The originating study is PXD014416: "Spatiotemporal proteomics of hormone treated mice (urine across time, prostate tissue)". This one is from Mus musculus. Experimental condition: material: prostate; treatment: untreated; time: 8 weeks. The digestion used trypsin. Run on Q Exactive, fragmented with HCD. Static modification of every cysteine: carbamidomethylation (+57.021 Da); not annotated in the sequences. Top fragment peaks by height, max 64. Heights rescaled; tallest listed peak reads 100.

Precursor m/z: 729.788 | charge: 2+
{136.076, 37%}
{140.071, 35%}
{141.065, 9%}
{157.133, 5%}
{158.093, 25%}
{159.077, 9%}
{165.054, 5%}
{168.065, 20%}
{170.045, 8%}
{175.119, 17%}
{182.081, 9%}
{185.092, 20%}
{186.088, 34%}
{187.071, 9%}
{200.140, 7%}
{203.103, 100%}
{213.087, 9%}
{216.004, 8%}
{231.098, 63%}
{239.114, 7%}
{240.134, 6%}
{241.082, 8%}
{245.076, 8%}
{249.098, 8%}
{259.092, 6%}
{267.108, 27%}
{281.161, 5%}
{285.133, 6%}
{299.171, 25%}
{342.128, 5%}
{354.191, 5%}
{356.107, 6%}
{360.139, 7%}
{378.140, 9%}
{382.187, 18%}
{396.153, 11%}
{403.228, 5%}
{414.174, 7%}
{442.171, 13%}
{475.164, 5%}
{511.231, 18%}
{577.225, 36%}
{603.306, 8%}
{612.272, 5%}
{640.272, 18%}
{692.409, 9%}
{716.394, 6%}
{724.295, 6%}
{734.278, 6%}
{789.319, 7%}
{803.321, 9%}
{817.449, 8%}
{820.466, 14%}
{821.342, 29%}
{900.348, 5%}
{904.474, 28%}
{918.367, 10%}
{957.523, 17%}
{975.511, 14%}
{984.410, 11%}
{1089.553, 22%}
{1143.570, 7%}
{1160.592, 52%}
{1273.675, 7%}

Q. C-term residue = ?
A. The residue is tyrosine (Y).

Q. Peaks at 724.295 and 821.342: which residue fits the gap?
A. The residue mass of proline (P) is 97.053, which matches the gap of 97.047.

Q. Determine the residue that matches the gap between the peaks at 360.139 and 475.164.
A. The difference is 115.025, which corresponds to aspartate (D), residue mass 115.027.

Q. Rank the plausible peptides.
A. TEEDYPFHEEY
P(correct): 0.99
Also possible: none

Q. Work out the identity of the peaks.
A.
mz,ion
182.081,y1
577.225,y4
724.295,y5
821.342,y6
984.410,y7
231.098,b2
360.139,b3
475.164,b4
213.087,b2-H2O
342.128,b3-H2O
203.103,a2
378.140,int(HEE-H2O)
382.187,int(PFH)
396.153,int(HEE)
511.231,int(PFHE)
640.272,int(PFHEE)
136.076,imm(Y)
Probable co-eluting peptide: NAIANASTLAEVER, 2+, precursor 729.87. Ions: y1 175.119, b2 186.088, b3 299.171, y3 403.228, y5 603.306, y6 716.394, y8 904.474, y9 975.511, y10 1089.553, y11 1160.592, y12 1273.675